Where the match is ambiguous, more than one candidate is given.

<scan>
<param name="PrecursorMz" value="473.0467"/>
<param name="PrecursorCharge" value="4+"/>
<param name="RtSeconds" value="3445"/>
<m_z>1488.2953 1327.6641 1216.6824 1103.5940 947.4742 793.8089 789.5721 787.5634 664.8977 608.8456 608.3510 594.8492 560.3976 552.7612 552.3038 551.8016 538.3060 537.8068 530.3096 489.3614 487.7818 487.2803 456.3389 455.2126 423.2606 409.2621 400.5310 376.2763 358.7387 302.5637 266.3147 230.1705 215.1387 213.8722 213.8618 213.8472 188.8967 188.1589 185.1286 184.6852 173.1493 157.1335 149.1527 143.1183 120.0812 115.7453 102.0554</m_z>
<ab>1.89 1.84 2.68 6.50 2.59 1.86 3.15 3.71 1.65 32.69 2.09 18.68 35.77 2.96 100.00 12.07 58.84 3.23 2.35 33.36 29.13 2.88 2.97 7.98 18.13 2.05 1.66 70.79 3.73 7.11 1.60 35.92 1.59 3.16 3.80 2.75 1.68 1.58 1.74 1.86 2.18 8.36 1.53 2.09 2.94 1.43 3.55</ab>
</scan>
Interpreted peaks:
y1	376.28
y2	489.36
y3	560.40
b2²⁺	358.74
b3²⁺	423.26
b4²⁺	487.78
b5	1103.59
b5²⁺	552.30
b6	1216.68
b6²⁺	608.85
internal-IA-CO	157.13
internal-IA	185.13
immonium E	102.06
tag ion	230.17
First choice: [TMT6plex]-K[TMT6plex]EEEELIALK[TMT6plex]
Posterior probability: 0.99
Next best: none found
Mods: a TMT 6/10/11-plex tag on the N-terminus, a TMT 6/10/11-plex tag on K1 and a TMT 6/10/11-plex tag on K10 | Theoretical neutral mass: 1888.1490 Da | Precursor mass error: +4.6 ppm | Bond coverage: 8 of 9 | Measured neutral mass: 1888.158 Da | Order not fixed by the main ion series: K1-E2

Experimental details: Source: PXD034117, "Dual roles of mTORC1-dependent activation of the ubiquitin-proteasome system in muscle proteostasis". Sample origin: Mus musculus. Experimental condition: material: skeletal muscle. Enzymatic digestion was performed using trypsin. MS instrument: Q Exactive HF.